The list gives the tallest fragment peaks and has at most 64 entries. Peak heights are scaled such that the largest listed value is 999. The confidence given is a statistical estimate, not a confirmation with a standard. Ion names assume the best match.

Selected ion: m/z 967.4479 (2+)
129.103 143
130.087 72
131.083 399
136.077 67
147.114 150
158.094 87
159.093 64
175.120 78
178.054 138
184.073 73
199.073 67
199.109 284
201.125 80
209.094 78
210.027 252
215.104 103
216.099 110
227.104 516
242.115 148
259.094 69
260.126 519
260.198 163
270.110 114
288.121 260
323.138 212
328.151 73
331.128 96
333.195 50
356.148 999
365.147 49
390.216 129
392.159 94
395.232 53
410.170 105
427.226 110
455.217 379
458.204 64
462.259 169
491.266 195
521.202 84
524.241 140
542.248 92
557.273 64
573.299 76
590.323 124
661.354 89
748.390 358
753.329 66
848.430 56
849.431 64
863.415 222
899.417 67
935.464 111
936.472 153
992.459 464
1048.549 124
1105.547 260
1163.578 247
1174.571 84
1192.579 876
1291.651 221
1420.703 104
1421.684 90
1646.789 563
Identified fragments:
  147.11 y1
  260.20 y2
  462.26 y4
  590.32 y5
  661.35 y6
  748.39 y7
  863.42 y8
  992.46 y9
  1105.55 y10
  1192.58 y11
  1291.65 y12
  1420.70 y13
  1646.79 y15
  288.12 b2
  129.10 y1-H2O
  130.09 y1-NH3
  573.30 y5-NH3
  1174.57 y11-H2O
  270.11 b2-H2O
  131.08 a1
  260.13 a2
  199.11 int EP-CO
  201.13 int SI
  209.09 int EP-H2O
  216.10 int QS
  227.10 int EP
  259.09 int EE
  331.13 int QSD
  356.15 int EPE
  455.22 int PEEV
  542.25 int PEEVS
Likeliest peptide: [Carbamidomethyl]-TEPEEVSIEDSAQSDLK - 35% or TE[Carbamidomethyl]PEEVSIEDSAQSDLK - 35% or none of these - 30%
The doubt is over which residue is modified.

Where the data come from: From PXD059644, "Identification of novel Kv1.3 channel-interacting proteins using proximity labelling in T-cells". Material from Homo sapiens was analysed. Sample conditions: strain: Jurkat clone E6-1; material: cells; medium: RPMI-1640 with 10% FBS. Enzymatic digestion was performed using trypsin. Instrument for these spectra: Q Exactive. Where isotope peaks gave a fragment's charge, it was converted to its singly charged m/z.